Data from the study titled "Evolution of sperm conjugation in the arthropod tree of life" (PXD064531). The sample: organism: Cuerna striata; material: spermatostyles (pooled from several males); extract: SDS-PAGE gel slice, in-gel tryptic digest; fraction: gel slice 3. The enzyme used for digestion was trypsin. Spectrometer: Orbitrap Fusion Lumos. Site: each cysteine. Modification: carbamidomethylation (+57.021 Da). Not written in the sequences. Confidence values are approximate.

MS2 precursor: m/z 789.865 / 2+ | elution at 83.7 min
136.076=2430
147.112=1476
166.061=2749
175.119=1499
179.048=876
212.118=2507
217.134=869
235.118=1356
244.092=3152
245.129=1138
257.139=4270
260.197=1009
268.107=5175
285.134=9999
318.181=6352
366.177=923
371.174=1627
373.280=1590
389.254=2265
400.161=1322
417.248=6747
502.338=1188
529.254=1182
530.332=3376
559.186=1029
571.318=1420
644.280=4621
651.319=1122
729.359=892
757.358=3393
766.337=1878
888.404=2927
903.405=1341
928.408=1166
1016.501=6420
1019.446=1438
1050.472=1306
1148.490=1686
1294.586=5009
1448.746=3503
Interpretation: FHPFFHDLMMEK
Estimated probability: 0.99
PTMs: none; Bond coverage: 5 of 11; Measured neutral mass: 1577.715 Da
Fragment annotation:
y1 147.112
y5 651.319
y7 903.405
y8 1050.472
y10 1294.586
b2 285.134
b4 529.254
b7 928.408
a2 257.139
HDL internal 366.177
FHD internal 400.161
PFFHD internal 644.280